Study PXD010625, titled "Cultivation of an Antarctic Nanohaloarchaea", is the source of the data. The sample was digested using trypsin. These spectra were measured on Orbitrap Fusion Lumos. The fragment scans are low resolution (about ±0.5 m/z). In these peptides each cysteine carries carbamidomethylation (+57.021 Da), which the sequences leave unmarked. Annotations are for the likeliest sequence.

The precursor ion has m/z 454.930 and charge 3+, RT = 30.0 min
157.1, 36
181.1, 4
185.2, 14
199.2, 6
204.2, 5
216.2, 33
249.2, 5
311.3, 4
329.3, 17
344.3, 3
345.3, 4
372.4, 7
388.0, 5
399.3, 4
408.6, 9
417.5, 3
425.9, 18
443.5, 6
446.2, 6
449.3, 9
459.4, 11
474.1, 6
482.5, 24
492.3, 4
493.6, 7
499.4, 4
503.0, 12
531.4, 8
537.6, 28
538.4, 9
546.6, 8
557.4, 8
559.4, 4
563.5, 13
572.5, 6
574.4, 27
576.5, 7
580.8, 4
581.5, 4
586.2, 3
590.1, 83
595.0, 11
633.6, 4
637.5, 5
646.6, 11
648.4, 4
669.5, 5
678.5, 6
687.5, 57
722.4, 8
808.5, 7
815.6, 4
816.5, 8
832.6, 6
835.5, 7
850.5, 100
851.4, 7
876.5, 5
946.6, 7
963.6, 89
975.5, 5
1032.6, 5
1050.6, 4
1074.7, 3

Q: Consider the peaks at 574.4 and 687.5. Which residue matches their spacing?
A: The two peaks differ by 113.1; this matches leucine or isoleucine (L/I), residue mass 113.1.

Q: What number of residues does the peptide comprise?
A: A total of 12 residues.

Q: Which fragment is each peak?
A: y2 204.2, y4 459.4, y5 574.4, y6 687.5, y6++ 344.3, y7 850.5, y7++ 425.9, y8 963.6, y8++ 482.5, y9++ 546.6, y10++ 590.1, y11++ 646.6, b2 185.2, y6-H2O 669.5, y8-NH3 946.6, y9-NH3 1074.7, a2 157.1, precursor-H2O+++ 449.3, y7 iso1 851.4

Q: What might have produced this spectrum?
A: {"ALSQLYLDRVGK": "99%"}

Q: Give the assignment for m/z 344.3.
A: The ion y6++ gives the peak at m/z 344.3; it corresponds to the last 6 residues (LDRVGK), charge 2+.